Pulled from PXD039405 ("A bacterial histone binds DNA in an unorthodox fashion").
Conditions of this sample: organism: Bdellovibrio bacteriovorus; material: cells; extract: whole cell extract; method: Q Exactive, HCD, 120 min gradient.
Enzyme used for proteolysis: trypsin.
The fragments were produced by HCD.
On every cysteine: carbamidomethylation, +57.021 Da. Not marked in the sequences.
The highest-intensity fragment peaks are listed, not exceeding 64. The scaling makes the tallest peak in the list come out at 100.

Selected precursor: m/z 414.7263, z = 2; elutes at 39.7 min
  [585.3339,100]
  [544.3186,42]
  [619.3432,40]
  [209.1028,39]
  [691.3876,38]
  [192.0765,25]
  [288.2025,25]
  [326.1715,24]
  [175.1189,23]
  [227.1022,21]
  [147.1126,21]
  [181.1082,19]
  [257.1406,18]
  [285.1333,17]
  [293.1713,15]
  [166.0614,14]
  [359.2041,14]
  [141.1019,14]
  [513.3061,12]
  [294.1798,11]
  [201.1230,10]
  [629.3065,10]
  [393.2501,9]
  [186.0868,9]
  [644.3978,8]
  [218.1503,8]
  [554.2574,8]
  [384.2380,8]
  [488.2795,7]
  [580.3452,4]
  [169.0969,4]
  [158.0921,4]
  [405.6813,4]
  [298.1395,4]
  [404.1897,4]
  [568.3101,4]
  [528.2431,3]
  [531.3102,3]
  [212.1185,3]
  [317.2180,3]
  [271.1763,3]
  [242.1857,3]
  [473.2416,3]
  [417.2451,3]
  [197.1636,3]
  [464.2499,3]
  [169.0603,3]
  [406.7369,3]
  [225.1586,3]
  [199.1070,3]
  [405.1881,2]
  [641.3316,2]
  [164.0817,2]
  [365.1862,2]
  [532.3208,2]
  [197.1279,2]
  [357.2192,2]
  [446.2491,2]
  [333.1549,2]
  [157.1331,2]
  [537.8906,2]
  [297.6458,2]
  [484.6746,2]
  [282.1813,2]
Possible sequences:
#1 HFGQAIR | good, 90%
Modifications: none | Formula: C37H57N13O9 | Monoisotopic mass: 827.4402 Da | Explained intensity: 25% | Source protein: Phospho-N-acetylmuramoyl-pentapeptide-transferase (mraY, Q6MIF7) | Protein positions: 52-58 | Organism: Bdellovibrio bacteriovorus | Measured neutral mass: 827.438 Da | Order not fixed by the main ion series: G3-A5
Peak annotations:
y(1)-NH3	158.09
y(1)	175.12
a(2)	257.14
y(2)-NH3	271.18
b(2)	285.13
y(2)	288.20
int. FGQ	333.15
int. FGQA	404.19
y(5)	544.32
y(6)	691.39